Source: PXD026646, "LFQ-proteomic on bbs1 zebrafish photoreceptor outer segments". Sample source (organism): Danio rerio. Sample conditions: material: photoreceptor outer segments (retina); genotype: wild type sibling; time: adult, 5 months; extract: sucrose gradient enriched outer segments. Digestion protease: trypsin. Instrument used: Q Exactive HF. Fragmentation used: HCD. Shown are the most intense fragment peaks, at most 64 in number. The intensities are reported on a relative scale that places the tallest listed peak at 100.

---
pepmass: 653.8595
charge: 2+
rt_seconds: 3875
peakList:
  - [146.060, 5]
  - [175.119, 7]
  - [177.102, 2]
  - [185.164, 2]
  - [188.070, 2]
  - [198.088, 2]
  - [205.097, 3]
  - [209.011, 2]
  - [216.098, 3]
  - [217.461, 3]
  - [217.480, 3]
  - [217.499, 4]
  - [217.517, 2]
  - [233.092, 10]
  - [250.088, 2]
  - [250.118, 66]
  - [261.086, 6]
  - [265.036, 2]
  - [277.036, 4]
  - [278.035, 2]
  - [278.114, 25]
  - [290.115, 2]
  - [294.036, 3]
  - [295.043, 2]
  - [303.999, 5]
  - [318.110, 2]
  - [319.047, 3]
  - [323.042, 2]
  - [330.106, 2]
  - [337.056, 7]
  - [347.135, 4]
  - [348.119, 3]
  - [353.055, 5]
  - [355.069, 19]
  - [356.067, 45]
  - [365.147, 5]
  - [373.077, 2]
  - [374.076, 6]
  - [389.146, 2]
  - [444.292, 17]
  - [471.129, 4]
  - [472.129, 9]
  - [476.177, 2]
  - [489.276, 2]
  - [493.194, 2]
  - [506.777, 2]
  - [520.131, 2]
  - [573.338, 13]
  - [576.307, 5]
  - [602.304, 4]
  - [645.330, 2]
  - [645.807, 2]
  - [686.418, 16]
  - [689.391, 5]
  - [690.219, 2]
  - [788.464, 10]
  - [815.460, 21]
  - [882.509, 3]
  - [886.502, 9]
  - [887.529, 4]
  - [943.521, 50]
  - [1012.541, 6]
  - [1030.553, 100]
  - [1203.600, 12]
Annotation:
175.119,y1
177.102,a2
205.097,b2
489.276,y4
576.307,y5
689.391,y6
788.464,y7
887.529,y8
Leading candidate: GFSQVVISSNLR
Confidence in the match: 0.90
PTMs: none; Formula: C57H95N17O18; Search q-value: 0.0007; Protein match: Solute carrier family 12 member 5b isoform X1 (slc12a5b, A0A8M3B534); Protein positions: 744-755; Stretches of unproven order: G1-F2, S3-Q4, S9-L11
Likely also present: NYSGAELEGLVR/2 at m/z 654.33, with b2 278.114, b3 365.147, y4 444.292, y5 573.338, y6 686.418, y7 815.460, y8 886.502, y9 943.521, y10 1030.553